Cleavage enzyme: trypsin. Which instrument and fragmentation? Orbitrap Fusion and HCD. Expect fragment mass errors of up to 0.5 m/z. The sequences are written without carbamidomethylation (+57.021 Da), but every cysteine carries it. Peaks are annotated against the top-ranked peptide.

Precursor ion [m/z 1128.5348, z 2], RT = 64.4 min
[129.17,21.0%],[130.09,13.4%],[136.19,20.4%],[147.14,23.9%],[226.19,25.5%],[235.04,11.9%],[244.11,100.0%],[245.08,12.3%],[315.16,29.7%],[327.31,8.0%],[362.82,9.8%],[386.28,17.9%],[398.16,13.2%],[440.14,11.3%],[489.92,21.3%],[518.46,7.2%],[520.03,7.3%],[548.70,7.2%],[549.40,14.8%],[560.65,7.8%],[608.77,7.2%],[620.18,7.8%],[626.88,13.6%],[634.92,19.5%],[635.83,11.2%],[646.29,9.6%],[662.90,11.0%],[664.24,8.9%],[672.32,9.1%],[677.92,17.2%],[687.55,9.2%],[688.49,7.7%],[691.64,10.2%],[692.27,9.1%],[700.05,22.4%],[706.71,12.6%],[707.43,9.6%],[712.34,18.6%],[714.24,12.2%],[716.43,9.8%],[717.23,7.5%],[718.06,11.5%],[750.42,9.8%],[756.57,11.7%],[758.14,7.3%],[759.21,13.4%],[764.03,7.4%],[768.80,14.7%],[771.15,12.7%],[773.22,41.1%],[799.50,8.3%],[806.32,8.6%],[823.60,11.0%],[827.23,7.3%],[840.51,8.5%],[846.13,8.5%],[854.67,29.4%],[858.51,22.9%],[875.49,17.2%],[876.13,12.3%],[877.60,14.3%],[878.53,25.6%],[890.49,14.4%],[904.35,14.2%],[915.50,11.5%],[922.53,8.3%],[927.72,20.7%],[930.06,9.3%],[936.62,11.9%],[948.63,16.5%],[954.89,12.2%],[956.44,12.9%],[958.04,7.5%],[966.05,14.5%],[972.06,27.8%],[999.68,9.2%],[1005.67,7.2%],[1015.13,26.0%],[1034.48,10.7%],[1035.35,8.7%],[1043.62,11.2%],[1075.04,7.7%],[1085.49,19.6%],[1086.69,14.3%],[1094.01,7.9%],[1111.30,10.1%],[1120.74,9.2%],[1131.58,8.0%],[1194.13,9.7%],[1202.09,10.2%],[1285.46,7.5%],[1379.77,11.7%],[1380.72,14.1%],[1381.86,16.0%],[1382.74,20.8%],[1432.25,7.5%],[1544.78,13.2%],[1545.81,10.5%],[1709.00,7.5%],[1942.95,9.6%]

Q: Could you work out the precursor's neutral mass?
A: Using (m/z − 1.00728) × 2, the mass is 2255.055 Da.

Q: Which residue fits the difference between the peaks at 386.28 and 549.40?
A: gap=163.12; residue=tyrosine (Y); residue mass=163.06

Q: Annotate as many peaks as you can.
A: 129.17 is y1-18, 136.19 is Y immonium, 147.14 is y1, 226.19 is y2-18, 244.11 is y2, 315.16 is y3, 386.28 is y4, 549.40 is y5, 608.77 is y10(2+), 646.29 is b5-17, 712.34 is y6, 764.03 is b12-18(2+), 773.22 is b12(2+), 858.51 is y7-17, 875.49 is y7, 877.60 is b7, 1005.67 is y16-18(2+), 1085.49 is y9-17, 1379.77 is y11, 1381.86 is b11, 1544.78 is b12, 1545.81 is b12 13C

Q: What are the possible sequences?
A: VEYDRVDYNNIYYYAAPK [secure]

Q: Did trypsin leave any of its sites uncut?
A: 1 altogether: after R5.